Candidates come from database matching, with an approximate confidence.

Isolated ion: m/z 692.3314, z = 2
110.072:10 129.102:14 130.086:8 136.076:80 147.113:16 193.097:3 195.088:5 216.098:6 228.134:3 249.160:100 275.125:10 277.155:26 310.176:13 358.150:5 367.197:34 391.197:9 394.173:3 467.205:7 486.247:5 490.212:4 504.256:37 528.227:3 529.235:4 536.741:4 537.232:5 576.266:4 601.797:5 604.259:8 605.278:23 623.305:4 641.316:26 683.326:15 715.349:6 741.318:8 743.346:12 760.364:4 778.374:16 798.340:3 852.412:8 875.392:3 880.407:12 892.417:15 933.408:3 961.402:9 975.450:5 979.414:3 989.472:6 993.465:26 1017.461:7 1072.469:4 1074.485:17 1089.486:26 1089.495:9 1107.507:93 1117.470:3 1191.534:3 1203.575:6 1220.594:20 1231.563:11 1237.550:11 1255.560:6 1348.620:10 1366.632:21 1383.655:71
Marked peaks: 147.113 [y1 +K] | 310.176 [y2 +Y] | 367.197 [y3 +G] | 504.256 [y4 +H] | 641.316 [y5 +H] | 778.374 [y6 +H] | 892.417 [y7 +N] | 993.465 [y8 +T] | 1107.507 [y9 +N] | 1220.594 [y10 +I] | 277.155 [b2 +YI] | 391.197 [b3 +N] | 743.346 [b6 +TNH] | 880.407 [b7 +H] | 1017.461 [b8 +H] | 1074.485 [b9 +G] | 1237.550 [b10 +Y] | 129.102 [y1-H2O] | 130.086 [y1-NH3] | 486.247 [y4-H2O] | 875.392 [y7-NH3] | 975.450 [y8-H2O] | 1089.495 [y9-H2O] | 1203.575 [y10-NH3] | 601.797 [y10-H2O²⁺] | 529.235 [b9-NH3²⁺] | 249.160 [a2] | 715.349 [a6] | 852.412 [a7] | 989.472 [a8] | 683.326 [precursor-H2O²⁺] | 1383.655 [precursor] | 195.088 [int. HG] | 216.098 [int. NT] | 228.134 [int. IN] | 275.125 [int. HH] | 358.150 [int. HGY] | 490.212 [int. TNHH] | 110.072 [Imm-H] | 136.076 [Imm-Y]
Putative peptide: YINTNHHHGYK
Conf.: 99%
PTMs: none
Molecular formula: C62H86N20O17
Matched intensity: 81%
Bonds covered: 10 of 10
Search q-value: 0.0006
Cleavage: one end was not made by the enzyme
Order taken from the database: none

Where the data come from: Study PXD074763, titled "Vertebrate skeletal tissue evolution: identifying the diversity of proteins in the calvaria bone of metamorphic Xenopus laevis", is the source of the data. Material from Xenopus laevis was analysed. Stage NF60 calvaria cleaned with collagenase/trypsin and dried, chondroitinase-treated, then extracted sequentially with 4 M guanidine (E1) and 0.5 M EDTA (E2). SP3 cleanup and trypsin digestion, reversed-phase nanoLC on UltiMate 3000 with Q Exactive HF-X, HCD. Conditions of this sample: material: calvaria bone (frontoparietal); time: stage NF60 (metamorphic tadpole). Peptides were produced with trypsin as the protease. Acquisition was done on Q Exactive HF-X. The software merged each recognised isotope cluster into one peak at charge 1.